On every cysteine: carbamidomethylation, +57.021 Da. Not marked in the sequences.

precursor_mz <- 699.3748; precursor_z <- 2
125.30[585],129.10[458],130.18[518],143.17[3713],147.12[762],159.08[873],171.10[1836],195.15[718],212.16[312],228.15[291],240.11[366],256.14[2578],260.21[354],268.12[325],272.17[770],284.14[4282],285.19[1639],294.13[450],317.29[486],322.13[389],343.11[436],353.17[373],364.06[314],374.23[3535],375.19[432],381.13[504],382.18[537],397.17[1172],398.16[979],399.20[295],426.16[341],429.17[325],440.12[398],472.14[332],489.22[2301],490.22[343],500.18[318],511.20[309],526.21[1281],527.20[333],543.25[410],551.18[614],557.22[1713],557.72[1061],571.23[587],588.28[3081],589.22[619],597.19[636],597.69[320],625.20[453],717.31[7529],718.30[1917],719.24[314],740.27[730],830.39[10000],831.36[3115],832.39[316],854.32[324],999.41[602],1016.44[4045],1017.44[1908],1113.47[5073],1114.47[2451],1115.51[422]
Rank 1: GLNPWIEVDGGLK (confident, 99%)
Modified residues: none; Formula: C64H100N16O19; Monoisotopic mass: 1396.7351 Da; Precursor mass error: -0.0 ppm; Share of listed intensity explained: 71%; Cleavages seen: 11 of 12; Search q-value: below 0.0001; Source protein: Ribulose-phosphate 3-epimerase (rpe, Q111M3); Residues: 175-187; Observed mass: 1396.735 Da
Annotation: {"y1-H2O": 129.10, "a2": 143.17, "y1": 147.12, "imm. W": 159.08, "b2": 171.10, "y2": 260.21, "b3-NH3": 268.12, "y3": 317.29, "b4-H2O": 364.06, "y4": 374.23, "y4 13C": 375.19, "b4": 382.18, "y5-NH3": 472.14, "y5": 489.22, "y5 13C": 490.22, "b5-NH3": 551.18, "y10++": 557.22, "y6-NH3": 571.23, "y6": 588.28, "y6 13C": 589.22, "y7": 717.31, "y7 13C": 718.30, "y8": 830.39, "y8 13C": 831.36, "y9-NH3": 999.41, "y9": 1016.44, "y9 13C": 1017.44, "y10": 1113.47, "y10 13C": 1114.47}

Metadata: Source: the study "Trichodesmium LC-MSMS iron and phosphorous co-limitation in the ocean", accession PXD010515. The sample material stems from Trichodesmium erythraeum IMS101. Experimental condition: strain: IMS101. The protease used was trypsin. What were the spectra measured on? Orbitrap Fusion. MS2 resolution: low (0.5 m/z tolerance).